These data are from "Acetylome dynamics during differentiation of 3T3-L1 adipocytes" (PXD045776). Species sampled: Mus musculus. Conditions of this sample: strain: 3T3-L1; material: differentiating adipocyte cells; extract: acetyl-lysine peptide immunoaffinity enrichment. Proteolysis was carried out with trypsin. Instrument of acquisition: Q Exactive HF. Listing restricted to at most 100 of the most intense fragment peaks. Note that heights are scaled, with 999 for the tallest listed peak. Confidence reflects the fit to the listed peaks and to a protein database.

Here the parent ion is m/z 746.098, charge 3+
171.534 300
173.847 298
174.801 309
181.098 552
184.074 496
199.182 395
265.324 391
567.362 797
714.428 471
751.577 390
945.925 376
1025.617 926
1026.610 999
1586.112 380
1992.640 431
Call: LLMDDLK(+42.01)VLQPTIFPVVPR 55%; else something unlisted 45%
Peak assignments: 199.182: a2+, 567.362: y5+, 714.428: y6+, 1025.617: y9+